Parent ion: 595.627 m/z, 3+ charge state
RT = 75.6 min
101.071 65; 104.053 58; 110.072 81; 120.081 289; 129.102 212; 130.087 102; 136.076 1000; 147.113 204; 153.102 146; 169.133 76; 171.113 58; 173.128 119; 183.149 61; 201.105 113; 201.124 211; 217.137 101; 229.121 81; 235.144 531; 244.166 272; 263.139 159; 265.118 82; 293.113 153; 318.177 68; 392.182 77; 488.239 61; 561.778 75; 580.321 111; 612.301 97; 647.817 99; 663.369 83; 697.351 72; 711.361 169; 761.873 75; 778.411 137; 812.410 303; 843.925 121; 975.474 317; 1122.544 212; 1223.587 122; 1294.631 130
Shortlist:
#1 VYEVATFYTMYNRK 99%
PTMs: none
Theoretical neutral mass: 1783.8603 Da
Backbone bonds with an ion: 10 of 13
Order taken from the database: V1-Y2, Y11-R13
Ion assignments:
136.076: immonium Y
235.144: a(2)+
975.474: y(7)+
812.410: y(6)+
120.081: immonium F
1122.544: y(8)+
129.102: y(1)-H2O+
201.124: int(EV-CO)
147.113: y(1)+
711.361: y(5)+
263.139: b(2)+
293.113: int(YE)
1294.631: y(10)+
1223.587: y(9)+
580.321: y(4)+
130.087: y(1)-NH3+
647.817: y(10)++
612.301: y(9)++
265.118: int(YT)
229.121: int(EV)
392.182: b(3)+
561.778: y(8)++
761.873: y(12)++
697.351: y(11)++
488.239: y(7)++
104.053: immonium M
171.113: int(VA)

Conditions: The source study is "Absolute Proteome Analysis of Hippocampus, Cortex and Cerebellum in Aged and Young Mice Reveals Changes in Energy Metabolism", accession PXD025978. The sample analysed here came from Mus musculus. Experimental condition: strain: C57BL/10J; extract: SDS lysate, MED FASP LysC and trypsin digest. Digestion protease: trypsin. The instrument was Q Exactive HF, and the fragmentation method was HCD.